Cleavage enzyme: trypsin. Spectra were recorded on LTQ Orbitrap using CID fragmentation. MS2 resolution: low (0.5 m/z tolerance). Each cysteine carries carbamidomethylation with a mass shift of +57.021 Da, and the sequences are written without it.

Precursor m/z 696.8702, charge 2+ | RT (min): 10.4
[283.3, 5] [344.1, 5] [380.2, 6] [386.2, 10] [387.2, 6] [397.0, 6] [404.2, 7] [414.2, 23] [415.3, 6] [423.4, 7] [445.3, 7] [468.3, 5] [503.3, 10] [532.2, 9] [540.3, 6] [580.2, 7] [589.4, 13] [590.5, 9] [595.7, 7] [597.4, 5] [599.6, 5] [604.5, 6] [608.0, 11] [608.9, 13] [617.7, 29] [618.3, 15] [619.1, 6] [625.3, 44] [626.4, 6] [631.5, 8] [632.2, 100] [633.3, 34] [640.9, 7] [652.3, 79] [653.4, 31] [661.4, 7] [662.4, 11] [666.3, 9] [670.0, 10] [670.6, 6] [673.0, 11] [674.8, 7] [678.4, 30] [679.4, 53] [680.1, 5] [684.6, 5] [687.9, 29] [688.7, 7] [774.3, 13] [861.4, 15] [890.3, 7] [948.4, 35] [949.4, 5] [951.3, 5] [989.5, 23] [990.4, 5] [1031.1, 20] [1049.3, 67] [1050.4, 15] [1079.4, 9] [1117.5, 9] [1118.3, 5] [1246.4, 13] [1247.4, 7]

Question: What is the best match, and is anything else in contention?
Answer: SAGKTSSTGLVQEK
P(correct): 99%
Other candidates: none close

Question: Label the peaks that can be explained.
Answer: y3 = 404.2, y4 = 503.3, y7 = 774.3, y8 = 861.4, y9 = 948.4, y10 = 1049.3, y11++ = 589.4, y12++ = 617.7, b4 = 344.1, b5 = 445.3, b6 = 532.2, b10 = 890.3, b11 = 989.5, b12 = 1117.5, b13 = 1246.4, y3-H2O = 386.2, y12-H2O++ = 608.9, prec-H2O++ = 687.9, y9 isotope = 949.4, b11 isotope = 990.4, y10 isotope = 1050.4, b12 isotope = 1118.3, b13 isotope = 1247.4

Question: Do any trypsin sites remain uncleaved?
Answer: The chain stayed uncut after K4, which makes 1.

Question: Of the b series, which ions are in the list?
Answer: b4, b5, b6, b10, b11, b12 and b13.

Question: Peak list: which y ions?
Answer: y3, y4, y7, y8, y9, y10, y11 and y12.